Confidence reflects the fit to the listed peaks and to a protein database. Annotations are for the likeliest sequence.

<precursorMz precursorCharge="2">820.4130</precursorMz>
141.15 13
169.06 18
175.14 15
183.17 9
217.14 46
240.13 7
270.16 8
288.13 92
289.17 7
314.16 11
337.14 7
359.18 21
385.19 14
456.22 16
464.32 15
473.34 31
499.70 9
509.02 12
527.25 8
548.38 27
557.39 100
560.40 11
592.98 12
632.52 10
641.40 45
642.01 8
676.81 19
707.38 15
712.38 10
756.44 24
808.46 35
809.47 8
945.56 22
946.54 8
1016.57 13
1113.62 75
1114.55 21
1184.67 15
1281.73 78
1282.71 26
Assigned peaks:
* 175.14 = y1
* 217.14 = b2
* 270.16 = b3-H2O
* 288.13 = b3
* 359.18 = b4
* 456.22 = b5
* 464.32 = y8-H2O++
* 473.34 = y4
* 509.02 = y9++
* 527.25 = b6
* 548.38 = y10-H2O++
* 557.39 = y10++
* 560.40 = y5
* 592.98 = y11++
* 632.52 = y12-H2O++
* 641.40 = y12++
* 676.81 = y13++ or b14++
* 707.38 = y6
* 712.38 = y14++
* 808.46 = y7
* 809.47 = y7 isotope
* 945.56 = y8
* 946.54 = y8 isotope
* 1016.57 = y9
* 1113.62 = y10
* 1114.55 = y10 isotope
* 1184.67 = y11
* 1281.73 = y12
* 1282.71 = y12 isotope
Putative peptide: TDAAPAPAHTFSQGIR
How sure: 99%
Matched intensity: 87%
Bond coverage: 12 of 15
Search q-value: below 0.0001
From protein: Endoribonuclease L-PSP, putative (MSMEG_3782, A0QYT8)
Position in protein: 9-24
Taxon: Mycolicibacterium smegmatis
Order not fixed by the main ion series: T1-D2, Q13-I15

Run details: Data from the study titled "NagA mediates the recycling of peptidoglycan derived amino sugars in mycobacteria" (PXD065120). This one is from Mycolicibacterium smegmatis. Experimental condition: material: whole cells; medium: Middlebrook 7H9; time: mid-exponential phase (OD600 0.8); genotype: nagA deletion mutant. The protein sample was treated with trypsin for digestion. These spectra were measured on Orbitrap Fusion. Expect fragment mass errors of up to 0.5 m/z.